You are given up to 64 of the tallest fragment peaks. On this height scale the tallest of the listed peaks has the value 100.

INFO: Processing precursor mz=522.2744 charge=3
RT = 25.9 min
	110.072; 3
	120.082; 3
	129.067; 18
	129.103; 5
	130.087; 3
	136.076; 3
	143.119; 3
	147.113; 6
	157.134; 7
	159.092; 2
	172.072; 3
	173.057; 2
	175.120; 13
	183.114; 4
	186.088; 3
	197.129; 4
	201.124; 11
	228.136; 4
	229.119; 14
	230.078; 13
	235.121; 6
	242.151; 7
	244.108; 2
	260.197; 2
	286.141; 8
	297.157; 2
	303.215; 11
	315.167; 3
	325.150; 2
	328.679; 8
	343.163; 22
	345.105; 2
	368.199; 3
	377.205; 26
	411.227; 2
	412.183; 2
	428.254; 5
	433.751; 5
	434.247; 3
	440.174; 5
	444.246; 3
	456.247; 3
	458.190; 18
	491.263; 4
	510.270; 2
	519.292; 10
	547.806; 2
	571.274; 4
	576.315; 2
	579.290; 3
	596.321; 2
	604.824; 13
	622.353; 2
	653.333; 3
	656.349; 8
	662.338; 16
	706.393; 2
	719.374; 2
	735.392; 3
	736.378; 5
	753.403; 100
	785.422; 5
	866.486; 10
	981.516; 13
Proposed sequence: GALDGGLDIPHSEKR
Probability correct: 0.70
Other contenders: GALDGGIDIPHSEKR (prob. 0.30)
The I/L forms fit the peaks equally well.
Peaks accounted for, assuming the first: 175.120 (y1) | 303.215 (y2) | 519.292 (y4) | 656.349 (y5) | 328.679 (y5++) | 753.403 (y6) | 377.205 (y6++) | 866.486 (y7) | 433.751 (y7++) | 981.516 (y8) | 491.263 (y8++) | 547.806 (y9++) | 576.315 (y10++) | 604.824 (y11++) | 662.338 (y12++) | 129.067 (b2) | 242.151 (b3) | 735.392 (y6-H2O) | 736.378 (y6-NH3) | 368.199 (y6-H2O++) | 653.333 (y12-H2O++) | 173.057 (DG internal) | 201.124 (LD-CO internal) | 228.136 (GGL internal) | 229.119 (LD internal) | 230.078 (DGG internal) | 235.121 (PH internal) | 286.141 (LDG internal) | 343.163 (LDGG internal) | 579.290 (PHSEK internal) | 110.072 (imm. H)

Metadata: Digest: trypsin. Method used for fragmentation: HCD.